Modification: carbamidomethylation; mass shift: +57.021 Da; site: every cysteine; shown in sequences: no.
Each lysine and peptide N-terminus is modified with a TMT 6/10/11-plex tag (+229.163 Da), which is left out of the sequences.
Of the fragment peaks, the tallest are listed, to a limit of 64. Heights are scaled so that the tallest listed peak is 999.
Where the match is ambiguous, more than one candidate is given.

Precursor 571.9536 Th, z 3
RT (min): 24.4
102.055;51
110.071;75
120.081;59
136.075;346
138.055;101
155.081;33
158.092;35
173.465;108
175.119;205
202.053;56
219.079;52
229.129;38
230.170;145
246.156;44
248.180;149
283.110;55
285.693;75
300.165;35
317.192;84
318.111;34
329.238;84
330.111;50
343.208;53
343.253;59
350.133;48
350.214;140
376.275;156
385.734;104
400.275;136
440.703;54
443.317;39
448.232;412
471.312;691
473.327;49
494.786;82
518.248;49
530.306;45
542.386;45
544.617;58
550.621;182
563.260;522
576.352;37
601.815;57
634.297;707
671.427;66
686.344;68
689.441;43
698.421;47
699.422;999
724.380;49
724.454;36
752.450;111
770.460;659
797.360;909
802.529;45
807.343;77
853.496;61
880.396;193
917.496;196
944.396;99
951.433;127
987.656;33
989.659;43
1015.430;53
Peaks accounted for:
102.06	E immonium
136.08	Y immonium
158.09	y1-NH3
175.12	y1
219.08	AM(+15.99) internal
229.13	y2-NH3
230.17	whole tag
246.16	y2
300.17	y3-NH3
317.19	y3
318.11	ADM internal
329.24	b1
350.13	YAD internal
400.28	b2
443.32	a3
448.23	y4
471.31	b3
550.62	precursor-CH4SO+++
563.26	y5
634.30	y6
671.43	a5
699.42	b5
752.45	b6-H2O
770.46	b6
797.36	y7
853.50	b7-CH4SO
880.40	y8-CH4SO
917.50	b7
944.40	y8
951.43	y9-CH4SO
1015.43	y9
Best match: VAAVEAM(+15.99)YADMAAR
Match confidence: very strong, 99%
Modifications: oxidation on M7; Elemental formula: C70[13C]4H121N18[15N]O23S2; Calculated monoisotopic mass: 1712.8429 Da; Error: -2.3 ppm; Matched intensity: 77%; Cleavages seen: 12 of 13; Taxon: Chaetomium thermophilum; Measured neutral mass: 1712.839 Da; Residues the ladder does not order: V4-E5

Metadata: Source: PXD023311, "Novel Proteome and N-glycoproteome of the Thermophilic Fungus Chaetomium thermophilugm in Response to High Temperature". The sample was taken from Thermochaetoides thermophila. Sample details: strain: CGMCC 3.17990; material: mycelium; medium: CCM medium; time: 3 days growth; temperature: 30, 50 and 55 °C mixed in one TMT set; fraction: 16. Proteins were digested with trypsin. Mass spectrometer: Q Exactive Plus. Fragmentation method: HCD.